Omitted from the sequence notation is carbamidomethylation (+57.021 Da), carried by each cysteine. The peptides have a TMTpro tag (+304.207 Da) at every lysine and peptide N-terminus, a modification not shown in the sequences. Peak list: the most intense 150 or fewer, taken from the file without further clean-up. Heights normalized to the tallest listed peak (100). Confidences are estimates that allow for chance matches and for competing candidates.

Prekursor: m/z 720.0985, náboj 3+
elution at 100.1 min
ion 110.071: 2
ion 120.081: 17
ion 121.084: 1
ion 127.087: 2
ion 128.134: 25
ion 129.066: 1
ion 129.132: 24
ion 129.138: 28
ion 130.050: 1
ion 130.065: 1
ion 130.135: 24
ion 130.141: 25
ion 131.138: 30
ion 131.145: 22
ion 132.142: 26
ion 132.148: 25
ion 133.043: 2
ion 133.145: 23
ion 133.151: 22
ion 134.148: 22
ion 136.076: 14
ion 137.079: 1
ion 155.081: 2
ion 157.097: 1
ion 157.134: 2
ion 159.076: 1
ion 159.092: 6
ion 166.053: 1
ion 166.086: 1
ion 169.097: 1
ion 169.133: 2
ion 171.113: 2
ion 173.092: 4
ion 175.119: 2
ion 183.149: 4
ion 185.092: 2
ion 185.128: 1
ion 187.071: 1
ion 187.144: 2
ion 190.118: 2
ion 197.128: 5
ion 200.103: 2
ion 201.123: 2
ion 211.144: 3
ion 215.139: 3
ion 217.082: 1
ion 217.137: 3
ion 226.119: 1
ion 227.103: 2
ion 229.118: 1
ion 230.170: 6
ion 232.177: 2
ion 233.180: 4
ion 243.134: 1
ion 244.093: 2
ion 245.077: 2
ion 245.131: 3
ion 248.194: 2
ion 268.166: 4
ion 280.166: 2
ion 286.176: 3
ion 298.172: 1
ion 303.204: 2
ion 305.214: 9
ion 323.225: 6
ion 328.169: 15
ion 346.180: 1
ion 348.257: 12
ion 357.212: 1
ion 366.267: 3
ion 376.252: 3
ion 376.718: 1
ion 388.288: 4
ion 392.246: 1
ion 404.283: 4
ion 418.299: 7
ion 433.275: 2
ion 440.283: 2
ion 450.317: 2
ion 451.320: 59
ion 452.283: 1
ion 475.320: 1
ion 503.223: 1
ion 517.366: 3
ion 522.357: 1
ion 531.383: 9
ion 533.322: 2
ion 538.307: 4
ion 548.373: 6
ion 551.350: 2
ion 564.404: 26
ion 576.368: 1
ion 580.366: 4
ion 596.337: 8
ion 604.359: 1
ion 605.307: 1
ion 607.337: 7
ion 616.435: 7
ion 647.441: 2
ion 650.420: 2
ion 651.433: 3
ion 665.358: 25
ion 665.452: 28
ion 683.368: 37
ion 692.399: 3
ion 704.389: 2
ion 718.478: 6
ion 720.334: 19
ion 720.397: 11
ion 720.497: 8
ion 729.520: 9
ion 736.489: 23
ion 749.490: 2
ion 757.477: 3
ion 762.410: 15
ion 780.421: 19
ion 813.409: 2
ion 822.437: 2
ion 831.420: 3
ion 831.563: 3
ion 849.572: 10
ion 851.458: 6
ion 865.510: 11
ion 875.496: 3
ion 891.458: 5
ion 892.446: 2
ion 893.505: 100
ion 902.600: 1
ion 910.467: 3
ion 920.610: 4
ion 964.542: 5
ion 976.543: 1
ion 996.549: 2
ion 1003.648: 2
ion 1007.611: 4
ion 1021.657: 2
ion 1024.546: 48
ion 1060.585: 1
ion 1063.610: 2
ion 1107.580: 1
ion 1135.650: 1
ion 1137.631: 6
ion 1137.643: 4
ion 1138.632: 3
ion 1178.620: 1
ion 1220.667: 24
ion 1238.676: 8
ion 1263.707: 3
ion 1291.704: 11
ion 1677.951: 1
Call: AGYSPIMLTALATLK (confidence 99%)
Molecular formula: C87[13C]14H170N18[15N]4O26S
Calculated mass: 2157.2728 Da
Mass error: +0.4 ppm
Share of listed intensity explained: 76%
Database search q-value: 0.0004
Protein: KN motif and ankyrin repeat domain-containing protein 2 (Kank2, D3ZD05)
Protein positions: 696-710
Peak labels: 128.134 (reporter ion), 129.132 (reporter ion), 129.138 (reporter ion), 130.135 (reporter ion), 130.141 (reporter ion), 131.138 (reporter ion), 131.145 (reporter ion), 132.142 (reporter ion), 132.148 (reporter ion), 133.145 (reporter ion), 133.151 (reporter ion), 134.148 (reporter ion), 136.076 (Imm-Y), 137.079 (Imm-Y M+1), 155.081 (TA-H2O internal), 157.097 (SP-CO internal), 157.134 (AL-CO internal), 173.092 (TA internal), 183.149 (PI-CO internal), 185.092 (SP internal), 185.128 (AL internal), 187.144 (LT-CO internal), 197.128 (LT-H2O internal), 211.144 (PI internal), 215.139 (LT internal), 217.137 (IM-CO internal), 245.131 (IM internal), 268.166 (LTA-H2O internal), 286.176 (LTA internal), 305.214 (whole tag), 328.169 (MLT-H2O internal), 346.180 (MLT internal), 348.257 (a1), 357.212 (TALA internal), 376.252 (b1), 433.275 (b2), 451.320 (y1), 564.404 (y2), 596.337 (b3), 647.441 (y3-H2O), 665.358 (b4-H2O), 665.452 (y3), 683.368 (b4), 718.478 (y4-H2O), 736.489 (y4), 762.410 (b5-H2O), 780.421 (b5), 831.563 (y5-H2O), 849.572 (y5), 865.510 (a6), 875.496 (b6-H2O), 893.505 (b6), 902.600 (y6-H2O), 920.610 (y6), 996.549 (a7), 1003.648 (y7-H2O), 1021.657 (y7), 1024.546 (b7), 1137.631 (b8), 1138.632 (b8 M+1), 1220.667 (b9-H2O), 1238.676 (b9), 1291.704 (b10-H2O)

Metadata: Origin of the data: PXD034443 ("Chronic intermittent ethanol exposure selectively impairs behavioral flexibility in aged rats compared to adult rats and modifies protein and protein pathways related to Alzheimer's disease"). The sample analysed here came from Rattus norvegicus. The sample: material: hippocampus; time: aged (70 weeks old at start); tmt mix: ethanol gavage and water gavage rats; fraction: 2. Digestion was done with trypsin. Measurements were performed with Q Exactive HF as the instrument.